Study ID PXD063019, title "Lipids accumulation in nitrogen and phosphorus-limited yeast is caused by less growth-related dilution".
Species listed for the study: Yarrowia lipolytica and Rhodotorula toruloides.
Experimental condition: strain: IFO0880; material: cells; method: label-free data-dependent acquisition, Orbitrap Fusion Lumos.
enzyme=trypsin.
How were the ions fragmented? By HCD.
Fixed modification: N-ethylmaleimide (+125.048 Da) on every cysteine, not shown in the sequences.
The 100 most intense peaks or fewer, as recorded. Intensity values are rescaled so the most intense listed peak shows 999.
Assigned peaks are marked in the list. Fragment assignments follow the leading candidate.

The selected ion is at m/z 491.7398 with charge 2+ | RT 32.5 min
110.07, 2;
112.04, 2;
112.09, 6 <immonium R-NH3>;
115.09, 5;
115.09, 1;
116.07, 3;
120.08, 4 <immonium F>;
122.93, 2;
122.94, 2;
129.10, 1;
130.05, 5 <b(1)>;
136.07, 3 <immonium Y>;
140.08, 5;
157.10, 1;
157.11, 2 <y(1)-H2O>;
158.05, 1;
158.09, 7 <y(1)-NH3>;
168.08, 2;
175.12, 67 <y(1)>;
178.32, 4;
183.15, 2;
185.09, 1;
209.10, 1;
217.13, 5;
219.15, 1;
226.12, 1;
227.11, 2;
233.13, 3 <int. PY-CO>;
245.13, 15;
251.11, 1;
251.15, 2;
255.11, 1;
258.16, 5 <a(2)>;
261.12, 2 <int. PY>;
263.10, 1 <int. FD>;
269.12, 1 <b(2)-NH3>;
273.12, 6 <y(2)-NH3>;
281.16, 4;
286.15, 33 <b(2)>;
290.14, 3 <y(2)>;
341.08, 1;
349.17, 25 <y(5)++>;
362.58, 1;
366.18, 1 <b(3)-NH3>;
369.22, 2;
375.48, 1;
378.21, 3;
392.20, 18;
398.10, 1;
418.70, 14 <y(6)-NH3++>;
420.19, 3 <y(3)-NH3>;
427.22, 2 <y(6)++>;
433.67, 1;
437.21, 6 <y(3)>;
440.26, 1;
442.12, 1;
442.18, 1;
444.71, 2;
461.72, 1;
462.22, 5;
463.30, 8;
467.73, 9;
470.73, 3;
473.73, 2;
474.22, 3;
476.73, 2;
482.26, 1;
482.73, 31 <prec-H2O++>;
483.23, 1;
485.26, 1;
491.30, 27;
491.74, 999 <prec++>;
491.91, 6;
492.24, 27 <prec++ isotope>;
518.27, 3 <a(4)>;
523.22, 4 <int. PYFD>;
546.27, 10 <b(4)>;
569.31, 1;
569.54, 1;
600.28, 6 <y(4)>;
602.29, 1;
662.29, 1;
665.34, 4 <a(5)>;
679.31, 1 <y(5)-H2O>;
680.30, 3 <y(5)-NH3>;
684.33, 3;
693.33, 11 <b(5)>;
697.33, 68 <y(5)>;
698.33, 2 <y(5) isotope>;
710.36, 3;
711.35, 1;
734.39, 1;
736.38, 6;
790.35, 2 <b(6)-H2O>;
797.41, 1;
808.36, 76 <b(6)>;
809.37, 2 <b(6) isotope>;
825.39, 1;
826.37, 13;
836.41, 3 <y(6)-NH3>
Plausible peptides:
#1 [+42.0106]-SRPYFDR (very strong, 99%)
Mods: acetylation on the N-terminus
Mass error: -1.8 ppm
Backbone bonds with an ion: 6 of 6
Observed mass: 981.465 Da